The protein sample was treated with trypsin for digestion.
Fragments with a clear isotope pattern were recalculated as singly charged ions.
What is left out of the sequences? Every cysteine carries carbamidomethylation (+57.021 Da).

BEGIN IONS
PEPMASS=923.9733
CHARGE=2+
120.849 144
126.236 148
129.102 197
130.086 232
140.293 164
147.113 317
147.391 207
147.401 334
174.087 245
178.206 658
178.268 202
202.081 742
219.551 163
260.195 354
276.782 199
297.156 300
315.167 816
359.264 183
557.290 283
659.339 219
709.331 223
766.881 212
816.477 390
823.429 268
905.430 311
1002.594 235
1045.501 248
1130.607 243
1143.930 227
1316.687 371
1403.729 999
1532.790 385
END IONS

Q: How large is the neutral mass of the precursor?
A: 1845.932 Da, obtained as 2 × (m/z − 1.00728).

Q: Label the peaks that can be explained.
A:
1403.729,y13
315.167,b3
202.081,b2
816.477,y7
1532.790,y14
1316.687,y12
260.195,y2
147.113,y1
297.156,b3-H2O
823.429,y15²⁺
174.087,a2
1002.594,y9
130.086,y1-NH3
709.331,b13²⁺
766.881,y14²⁺
129.102,y1-H2O
359.264,y3

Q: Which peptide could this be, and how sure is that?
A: NSLESGEQSVKEEAVLK (99%)